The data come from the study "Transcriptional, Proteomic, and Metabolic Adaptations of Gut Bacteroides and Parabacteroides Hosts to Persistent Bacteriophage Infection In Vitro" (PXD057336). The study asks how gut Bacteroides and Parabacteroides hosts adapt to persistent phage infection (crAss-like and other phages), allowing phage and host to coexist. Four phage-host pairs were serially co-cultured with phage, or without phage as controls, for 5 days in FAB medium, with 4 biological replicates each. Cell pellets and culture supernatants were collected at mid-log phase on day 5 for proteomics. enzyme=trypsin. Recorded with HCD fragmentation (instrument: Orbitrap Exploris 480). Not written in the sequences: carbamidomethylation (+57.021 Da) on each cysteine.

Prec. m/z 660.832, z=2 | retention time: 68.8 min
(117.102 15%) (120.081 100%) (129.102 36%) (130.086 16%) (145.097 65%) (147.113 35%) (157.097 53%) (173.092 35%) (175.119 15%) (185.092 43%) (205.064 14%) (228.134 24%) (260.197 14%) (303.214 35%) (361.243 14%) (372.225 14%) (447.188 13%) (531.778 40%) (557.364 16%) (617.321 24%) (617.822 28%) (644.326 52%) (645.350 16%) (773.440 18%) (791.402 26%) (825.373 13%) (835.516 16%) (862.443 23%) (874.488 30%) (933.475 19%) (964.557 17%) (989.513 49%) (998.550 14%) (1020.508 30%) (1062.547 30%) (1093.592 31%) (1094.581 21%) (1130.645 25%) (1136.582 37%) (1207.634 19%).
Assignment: SPFDTESPVTLK
Match confidence: high
Elemental formula: C59H93N13O21; Theoretical neutral mass: 1319.6609 Da; Precursor neutral mass: 1319.649 Da; Order not shown by the fragments: E6-S7, P8-V9
Fragment annotation:
147.113  y1 +K
260.197  y2 +L
361.243  y3 +T
557.364  y5 +PV
773.440  y7 +ES
874.488  y8 +T
989.513  y9 +D
1136.582  y10 +F
617.321  y11++ +P
185.092  b2 +SP
447.188  b4 +FD
129.102  y1-H2O
130.086  y1-NH3
157.097  a2
120.081  imm F
617.822  y11++ M+1
Further peaks fit a co-eluting peptide: TANDCIATLSAAFPEDKR (3+), giving b2 173.092, y1 175.119, y2 303.214, y6 791.402, y7 862.443, y8 933.475, y9 1020.508